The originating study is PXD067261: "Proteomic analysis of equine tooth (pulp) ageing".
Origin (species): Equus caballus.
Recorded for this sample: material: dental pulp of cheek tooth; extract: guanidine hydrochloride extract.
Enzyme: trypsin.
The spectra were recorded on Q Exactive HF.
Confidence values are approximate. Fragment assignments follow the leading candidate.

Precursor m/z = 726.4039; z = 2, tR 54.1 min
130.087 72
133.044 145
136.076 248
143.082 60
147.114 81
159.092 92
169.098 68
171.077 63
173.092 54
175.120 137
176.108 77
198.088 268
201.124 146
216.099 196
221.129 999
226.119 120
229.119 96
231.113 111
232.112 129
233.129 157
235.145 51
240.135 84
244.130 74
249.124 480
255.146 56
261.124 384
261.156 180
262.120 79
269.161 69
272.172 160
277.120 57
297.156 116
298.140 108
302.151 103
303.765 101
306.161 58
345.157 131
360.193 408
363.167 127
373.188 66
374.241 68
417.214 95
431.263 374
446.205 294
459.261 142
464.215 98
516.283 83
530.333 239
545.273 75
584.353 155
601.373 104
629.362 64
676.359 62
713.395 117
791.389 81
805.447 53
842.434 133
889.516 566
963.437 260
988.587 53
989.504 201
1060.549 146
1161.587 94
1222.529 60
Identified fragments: [(147.114, "y1"), (261.156, "y2"), (374.241, "y3"), (431.263, "y4"), (530.333, "y5"), (889.516, "y8"), (988.587, "y9"), (249.124, "b2"), (363.167, "b3"), (464.215, "b4"), (130.087, "y1-17"), (244.130, "y2-17"), (231.113, "b2-18"), (345.157, "b3-18"), (446.205, "b4-18"), (545.273, "b5-18"), (1060.549, "b10-18"), (221.129, "a2"), (198.088, "int(NT-18)"), (201.124, "int(TV)"), (216.099, "int(NT)"), (233.129, "int(PY-28)"), (261.124, "int(PY)"), (262.120, "int(FN)"), (360.193, "int(VPY)"), (459.261, "int(VPYV)"), (516.283, "int(PYVVG)"), (136.076, "immonium Y")]
First choice: TFNTVPYVVGLNK
Estimated confidence: confident, 99%
Modified residues: none
Formula: C68H106N16O19
Calculated mass: 1450.7820 Da
Precursor mass error: +7.7 ppm
Bond coverage: 9 of 12